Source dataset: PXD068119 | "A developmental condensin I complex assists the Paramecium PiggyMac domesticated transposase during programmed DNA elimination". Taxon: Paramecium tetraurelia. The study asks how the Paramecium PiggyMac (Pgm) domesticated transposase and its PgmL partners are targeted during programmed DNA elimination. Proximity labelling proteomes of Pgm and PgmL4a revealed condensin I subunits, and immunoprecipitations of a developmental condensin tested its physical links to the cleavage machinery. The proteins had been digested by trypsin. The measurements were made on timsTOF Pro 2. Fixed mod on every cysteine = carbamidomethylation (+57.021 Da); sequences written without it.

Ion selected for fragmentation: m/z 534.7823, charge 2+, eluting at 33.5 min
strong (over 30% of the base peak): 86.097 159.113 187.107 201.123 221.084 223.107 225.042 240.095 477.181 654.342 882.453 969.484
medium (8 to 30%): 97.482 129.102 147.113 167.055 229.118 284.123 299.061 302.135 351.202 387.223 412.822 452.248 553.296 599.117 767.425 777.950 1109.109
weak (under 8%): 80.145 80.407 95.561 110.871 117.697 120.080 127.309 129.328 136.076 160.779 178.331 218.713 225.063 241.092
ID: VSDITTTGFK
Estimated probability: 0.99
Lower-ranked matches: n/a
Molecular formula: C47H77N11O17 | Theoretical neutral mass: 1067.5499 Da | Precursor mass error: +0.1 ppm | Matched intensity: 60% | Cleavages seen: 8 of 9 | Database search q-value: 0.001 | Neutral mass: 1067.550 Da | Order not fixed by the main ion series: G8-F9
Ion assignments: imm L/I (86.097), imm F (120.080), y(1)-H2O+ (129.102), y(1)+ (147.113), a(2)+ (159.113), b(2)+ (187.107), internal DI-CO (201.123), internal DI (229.118), b(3)-H2O+ (284.123), b(3)+ (302.135), y(3)+ (351.202), y(4)+ (452.248), y(5)+ (553.296), y(6)+ (654.342), y(7)+ (767.425), y(8)+ (882.453), y(9)+ (969.484)